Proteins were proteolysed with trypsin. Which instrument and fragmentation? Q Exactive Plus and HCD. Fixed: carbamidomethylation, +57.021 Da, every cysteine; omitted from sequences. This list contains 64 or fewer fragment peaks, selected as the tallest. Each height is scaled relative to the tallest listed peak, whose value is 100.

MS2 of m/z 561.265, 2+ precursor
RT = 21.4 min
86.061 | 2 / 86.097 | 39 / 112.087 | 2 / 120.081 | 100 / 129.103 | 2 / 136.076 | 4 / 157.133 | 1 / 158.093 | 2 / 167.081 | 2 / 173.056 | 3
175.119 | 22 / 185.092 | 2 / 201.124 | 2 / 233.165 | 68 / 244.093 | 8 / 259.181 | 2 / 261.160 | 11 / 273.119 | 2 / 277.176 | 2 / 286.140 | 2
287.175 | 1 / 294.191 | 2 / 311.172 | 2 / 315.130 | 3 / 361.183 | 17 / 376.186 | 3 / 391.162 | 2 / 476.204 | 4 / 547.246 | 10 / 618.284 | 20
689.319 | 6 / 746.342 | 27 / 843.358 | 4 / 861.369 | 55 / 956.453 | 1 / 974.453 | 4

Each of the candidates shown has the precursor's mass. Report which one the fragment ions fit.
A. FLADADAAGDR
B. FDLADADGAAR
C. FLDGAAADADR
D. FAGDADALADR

Option C, FLDGAAADADR. b and y ions matched to peaks: 4 for A, 4 for B, 10 for C and 4 for D.

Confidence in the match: secure, 99%
Peak labels:
86.097: imm L/I
112.087: imm R-17
120.081: imm F
158.093: y1-17
173.056: int DG
175.119: y1
233.165: a2
244.093: int DGA
261.160: b2
273.119: y2-17
286.140: int LDG
315.130: int DGAA
361.183: y3
376.186: b3
547.246: y5
618.284: y6
689.319: y7
746.342: y8
843.358: y9-18
861.369: y9
974.453: y10